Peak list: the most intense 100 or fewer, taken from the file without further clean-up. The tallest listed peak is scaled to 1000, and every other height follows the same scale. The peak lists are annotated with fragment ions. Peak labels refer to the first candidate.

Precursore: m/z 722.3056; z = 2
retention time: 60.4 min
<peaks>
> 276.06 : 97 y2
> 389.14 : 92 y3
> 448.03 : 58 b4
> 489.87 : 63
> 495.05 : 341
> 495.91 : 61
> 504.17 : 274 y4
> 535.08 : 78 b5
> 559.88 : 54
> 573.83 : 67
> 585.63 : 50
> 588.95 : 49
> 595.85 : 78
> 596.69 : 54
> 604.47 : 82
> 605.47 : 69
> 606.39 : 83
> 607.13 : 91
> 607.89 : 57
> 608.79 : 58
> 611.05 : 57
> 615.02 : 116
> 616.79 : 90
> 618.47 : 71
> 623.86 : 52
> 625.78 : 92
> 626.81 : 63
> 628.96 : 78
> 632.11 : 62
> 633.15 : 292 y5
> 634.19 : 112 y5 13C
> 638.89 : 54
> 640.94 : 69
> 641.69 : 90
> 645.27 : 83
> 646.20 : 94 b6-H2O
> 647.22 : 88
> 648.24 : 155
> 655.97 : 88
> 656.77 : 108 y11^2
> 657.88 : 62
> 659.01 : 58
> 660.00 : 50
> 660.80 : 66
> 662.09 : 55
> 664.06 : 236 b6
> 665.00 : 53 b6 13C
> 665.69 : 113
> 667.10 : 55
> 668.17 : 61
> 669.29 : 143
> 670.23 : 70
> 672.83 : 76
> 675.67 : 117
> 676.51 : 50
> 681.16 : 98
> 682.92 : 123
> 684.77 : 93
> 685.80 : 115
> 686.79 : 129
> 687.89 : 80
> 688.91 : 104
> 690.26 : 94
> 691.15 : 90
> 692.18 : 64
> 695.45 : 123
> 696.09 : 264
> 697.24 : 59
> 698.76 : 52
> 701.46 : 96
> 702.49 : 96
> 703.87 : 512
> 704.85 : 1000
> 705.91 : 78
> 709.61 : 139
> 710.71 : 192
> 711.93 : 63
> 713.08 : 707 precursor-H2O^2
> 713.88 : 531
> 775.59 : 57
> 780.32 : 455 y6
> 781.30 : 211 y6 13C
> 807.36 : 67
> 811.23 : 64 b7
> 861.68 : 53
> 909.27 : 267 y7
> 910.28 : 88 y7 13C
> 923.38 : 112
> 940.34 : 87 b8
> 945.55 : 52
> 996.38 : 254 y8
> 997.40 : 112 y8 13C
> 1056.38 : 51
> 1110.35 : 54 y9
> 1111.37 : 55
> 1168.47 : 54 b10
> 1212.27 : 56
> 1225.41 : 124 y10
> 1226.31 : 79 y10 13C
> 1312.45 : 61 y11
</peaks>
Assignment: MSDNSEFEDLTR
Probability: 0.99
Modified residues: none | Molecular formula: C58H90N16O25S | Calculated mass: 1442.5984 Da | Precursor error: -1.2 ppm | Intensity explained: 33% | Backbone bonds with an ion: 10 of 11 | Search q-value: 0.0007 | Protein match: Uncharacterized protein (A0A220K8L8) | Position in protein: 146-157 | Precursor neutral mass: 1442.597 Da | Order not shown by the fragments: T11-R12

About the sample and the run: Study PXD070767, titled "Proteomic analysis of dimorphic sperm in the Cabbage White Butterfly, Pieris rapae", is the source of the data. The specimen is from Pieris rapae rapae. Experimental condition: health: wild-caught adult male. The proteins had been digested by trypsin. The mass spectrometer used was Orbitrap Fusion Lumos, with CID as the fragmentation method. The fragment scans are low resolution (about ±0.5 m/z).